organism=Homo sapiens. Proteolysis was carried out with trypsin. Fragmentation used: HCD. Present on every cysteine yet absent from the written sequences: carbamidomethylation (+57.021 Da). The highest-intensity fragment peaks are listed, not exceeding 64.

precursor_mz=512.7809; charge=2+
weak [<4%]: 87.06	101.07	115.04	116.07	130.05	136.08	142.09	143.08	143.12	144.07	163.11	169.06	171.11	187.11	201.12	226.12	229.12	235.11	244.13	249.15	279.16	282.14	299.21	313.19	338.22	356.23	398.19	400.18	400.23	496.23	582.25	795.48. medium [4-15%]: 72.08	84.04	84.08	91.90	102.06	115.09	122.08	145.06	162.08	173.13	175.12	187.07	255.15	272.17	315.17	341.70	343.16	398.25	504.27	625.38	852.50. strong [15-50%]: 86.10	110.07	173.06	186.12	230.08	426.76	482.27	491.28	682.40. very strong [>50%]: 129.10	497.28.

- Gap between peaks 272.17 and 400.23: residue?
  The residue mass of glutamine (Q) is 128.06, which matches the gap of 128.06.

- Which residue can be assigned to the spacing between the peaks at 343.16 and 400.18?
  Between the peaks lies a gap of 57.02, matching glycine (G), for which the residue mass is 57.02.

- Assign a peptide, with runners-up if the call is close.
  (+43.01)-EGLGKPQPR
Estimated confidence: 0.99

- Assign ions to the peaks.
  497.28 (y4), 230.08 (b2), 682.40 (y6), 186.12 (GK internal), 86.10 (imm. L/I), 426.76 (y8^2+), 173.06 (b1), 504.27 (precursor-NH3^2+), 272.17 (y2), 102.06 (imm. E), 84.08 (imm. K-NH3), 84.04 (imm. E-H2O), 315.17 (a3), 341.70 (y6^2+), 145.06 (a1), 175.12 (y1), 625.38 (y5), 398.25 (y7^2+), 255.15 (y2-NH3), 343.16 (b3), 852.50 (y8), 313.19 (y5^2+), 356.23 (GLGK internal), 143.12 (GL-CO internal), 299.21 (LGK internal), 226.12 (PQ internal), 101.07 (imm. Q), 171.11 (GL internal), 249.15 (y4^2+), 400.18 (b4), 400.23 (y3), 795.48 (y7)

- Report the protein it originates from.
  Zinc finger protein 48 (ZNF48, Q96MX3), residues 83 to 91.

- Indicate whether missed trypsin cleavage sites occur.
  Zero missed sites.

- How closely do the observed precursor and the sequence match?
  The error is +1.1 ppm, given a calculated m/z of 512.7803.